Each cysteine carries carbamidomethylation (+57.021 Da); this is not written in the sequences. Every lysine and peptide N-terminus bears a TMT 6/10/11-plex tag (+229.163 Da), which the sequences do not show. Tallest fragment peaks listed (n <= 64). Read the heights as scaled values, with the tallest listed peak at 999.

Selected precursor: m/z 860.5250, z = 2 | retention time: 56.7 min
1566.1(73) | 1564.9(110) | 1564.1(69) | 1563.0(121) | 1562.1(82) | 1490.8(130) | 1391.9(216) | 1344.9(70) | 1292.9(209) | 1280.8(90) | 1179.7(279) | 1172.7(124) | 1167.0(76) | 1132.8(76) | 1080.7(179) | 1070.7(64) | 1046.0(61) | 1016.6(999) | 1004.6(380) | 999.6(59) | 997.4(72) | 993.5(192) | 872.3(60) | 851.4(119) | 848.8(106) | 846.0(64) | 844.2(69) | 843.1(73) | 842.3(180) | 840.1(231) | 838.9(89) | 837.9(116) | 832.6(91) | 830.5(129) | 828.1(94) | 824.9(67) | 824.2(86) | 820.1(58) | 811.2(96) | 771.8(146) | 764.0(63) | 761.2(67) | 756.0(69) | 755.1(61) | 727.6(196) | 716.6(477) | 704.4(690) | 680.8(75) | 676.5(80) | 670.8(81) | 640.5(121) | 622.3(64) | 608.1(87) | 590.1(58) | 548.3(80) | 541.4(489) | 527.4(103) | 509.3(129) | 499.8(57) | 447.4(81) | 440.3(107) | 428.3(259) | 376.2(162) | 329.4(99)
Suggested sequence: VVLYPSNQTLK
Probability: 99%
Other candidates: none in contention
PTMs: only the fixed ones
Theoretical neutral mass: 1719.0337 Da
Precursor error: +1.0 ppm
Cleavages seen: 6 of 10
Labelled peaks: [(329.4, "b(1)"), (376.2, "y(1)"), (428.3, "b(2)"), (499.8, "y(7)-H2O^2+"), (509.3, "y(7)^2+"), (541.4, "b(3)"), (676.5, "a(4)"), (704.4, "b(4)"), (832.6, "y(5)"), (851.4, "parent-H2O^2+"), (999.6, "y(7)-NH3"), (1016.6, "y(7)"), (1179.7, "y(8)"), (1292.9, "y(9)"), (1344.9, "b(10)"), (1391.9, "y(10)")]

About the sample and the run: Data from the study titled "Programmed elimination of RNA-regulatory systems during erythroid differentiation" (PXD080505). Organisms in this study: Homo sapiens and Mus musculus. Sample conditions: material: sorted blood reticulocytes; method: TMT multiplexed, SPS-MS3 with FAIMS; fraction: BPRP fraction 06. Proteins were subjected to digestion with trypsin. These are CID spectra. Fragment m/z values are accurate only to about 0.5.